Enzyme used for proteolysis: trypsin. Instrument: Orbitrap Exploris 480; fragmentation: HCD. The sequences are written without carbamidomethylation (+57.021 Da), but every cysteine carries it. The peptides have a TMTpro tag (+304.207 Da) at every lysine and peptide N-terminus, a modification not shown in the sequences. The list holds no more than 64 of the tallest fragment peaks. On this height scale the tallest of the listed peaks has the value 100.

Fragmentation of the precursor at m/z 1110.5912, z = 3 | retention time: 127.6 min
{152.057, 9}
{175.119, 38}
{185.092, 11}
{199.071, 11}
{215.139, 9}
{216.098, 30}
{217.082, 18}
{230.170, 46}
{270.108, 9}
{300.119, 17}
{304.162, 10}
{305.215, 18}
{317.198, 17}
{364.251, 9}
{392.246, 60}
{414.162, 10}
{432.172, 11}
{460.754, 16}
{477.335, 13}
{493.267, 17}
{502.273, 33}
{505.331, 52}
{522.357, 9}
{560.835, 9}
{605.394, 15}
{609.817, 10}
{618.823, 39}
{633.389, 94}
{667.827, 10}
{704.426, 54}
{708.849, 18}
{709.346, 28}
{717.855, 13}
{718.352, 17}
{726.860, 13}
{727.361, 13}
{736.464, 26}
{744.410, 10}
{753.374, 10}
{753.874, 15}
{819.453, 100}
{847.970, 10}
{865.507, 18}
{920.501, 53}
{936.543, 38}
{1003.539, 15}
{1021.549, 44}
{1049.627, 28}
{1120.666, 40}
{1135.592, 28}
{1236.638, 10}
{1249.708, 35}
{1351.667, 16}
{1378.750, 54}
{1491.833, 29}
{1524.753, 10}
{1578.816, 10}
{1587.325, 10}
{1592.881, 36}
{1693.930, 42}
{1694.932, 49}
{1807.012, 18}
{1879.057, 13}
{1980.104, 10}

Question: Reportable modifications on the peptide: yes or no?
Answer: None to report.

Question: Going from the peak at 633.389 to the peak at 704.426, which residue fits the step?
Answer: Gap: 71.037 | Match: alanine (A) | Residue mass: 71.037

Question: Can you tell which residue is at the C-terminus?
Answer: It is arginine (R).

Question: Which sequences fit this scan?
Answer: SLQADTTNTDTALTTLEEALAEKER (99%)

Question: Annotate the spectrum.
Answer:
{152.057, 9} ?
{175.119, 38} y1
{185.092, 11} ?
{199.071, 11} int. DT-H2O
{215.139, 9} int. LT
{216.098, 30} int. TN
{217.082, 18} int. DT
{230.170, 46} ?
{270.108, 9} ?
{300.119, 17} ?
{304.162, 10} y2
{305.215, 18} cleaved tag
{317.198, 17} ?
{364.251, 9} a1
{392.246, 60} b1
{414.162, 10} ?
{432.172, 11} int. DTTN
{460.754, 16} ?
{477.335, 13} a2
{493.267, 17} ?
{502.273, 33} ?
{505.331, 52} b2
{522.357, 9} ?
{560.835, 9} y7++
{605.394, 15} a3
{609.817, 10} ?
{618.823, 39} ?
{633.389, 94} b3
{667.827, 10} ?
{704.426, 54} b4
{708.849, 18} ?
{709.346, 28} ?
{717.855, 13} ?
{718.352, 17} ?
{726.860, 13} ?
{727.361, 13} ?
{736.464, 26} y3
{744.410, 10} ?
{753.374, 10} ?
{753.874, 15} ?
{819.453, 100} b5
{847.970, 10} ?
{865.507, 18} y4
{920.501, 53} b6
{936.543, 38} y5
{1003.539, 15} b7-H2O
{1021.549, 44} b7
{1049.627, 28} y6
{1120.666, 40} y7
{1135.592, 28} b8
{1236.638, 10} b9
{1249.708, 35} y8
{1351.667, 16} b10
{1378.750, 54} y9
{1491.833, 29} y10
{1524.753, 10} ?
{1578.816, 10} ?
{1587.325, 10} ?
{1592.881, 36} y11
{1693.930, 42} y12
{1694.932, 49} y12 isotope
{1807.012, 18} y13
{1879.057, 13} ?
{1980.104, 10} ?

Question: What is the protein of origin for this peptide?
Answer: ELKS/Rab6-interacting/CAST family member 1 (ERC1, Q8IUD2), residues 603 to 627.

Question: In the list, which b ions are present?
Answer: b1, b2, b3, b4, b5, b6, b7, b8, b9 and b10.

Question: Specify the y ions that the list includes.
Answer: y1, y2, y3, y4, y5, y6, y7, y8, y9, y10, y11, y12 and y13.